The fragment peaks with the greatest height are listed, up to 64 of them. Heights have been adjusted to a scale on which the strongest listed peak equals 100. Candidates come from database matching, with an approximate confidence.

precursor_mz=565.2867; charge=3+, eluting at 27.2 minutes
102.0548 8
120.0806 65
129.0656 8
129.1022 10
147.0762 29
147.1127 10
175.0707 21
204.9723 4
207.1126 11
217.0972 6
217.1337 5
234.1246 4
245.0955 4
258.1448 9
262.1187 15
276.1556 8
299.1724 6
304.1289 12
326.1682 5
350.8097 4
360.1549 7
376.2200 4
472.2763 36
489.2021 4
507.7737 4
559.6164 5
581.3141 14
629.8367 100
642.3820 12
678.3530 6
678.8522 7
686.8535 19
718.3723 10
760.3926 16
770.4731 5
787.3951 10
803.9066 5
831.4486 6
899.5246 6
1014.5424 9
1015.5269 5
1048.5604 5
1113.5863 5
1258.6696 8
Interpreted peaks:
y11++	629.84
immonium F	120.08
y4+	472.28
a2+	147.08
b2+	175.07
y12++	686.85
y13++	760.39
int FN	262.12
y10++	581.31
y6+	642.38
b3-H2O+	304.13
y1-H2O+	129.10
y1+	147.11
y9+	1014.54
y2-H2O+	258.14
y11+	1258.67
y2+	276.16
immonium E	102.05
int PFD	360.15
y12-NH3++ M+1	678.85
y8+	899.52
y12-NH3++	678.35
y7+	770.47
int PVE	326.17
y14++	803.91
precursor-NH3+++	559.62
y9++	507.77
int FN-CO	234.12
First choice: SSFNPFDEKGIPVEK (0.99)
Mods: none | Elemental formula: C77H116N18O25 | Precursor mass error: +1.4 ppm | Organism: Eubacterium maltosivorans

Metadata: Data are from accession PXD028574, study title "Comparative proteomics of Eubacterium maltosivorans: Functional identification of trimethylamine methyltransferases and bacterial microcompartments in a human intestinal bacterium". Taxonomy: Eubacterium maltosivorans. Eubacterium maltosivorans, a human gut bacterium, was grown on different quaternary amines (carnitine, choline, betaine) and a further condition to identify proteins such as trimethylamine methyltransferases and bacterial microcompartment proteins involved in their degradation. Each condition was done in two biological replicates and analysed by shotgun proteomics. Recorded for this sample: material: cells; medium: basal medium with 2.5 g/L peptone and 2.5 g/L yeast extract; time: late exponential phase. Enzyme: trypsin. Peptides were fragmented with HCD and the spectra were recorded on Orbitrap Exploris 480.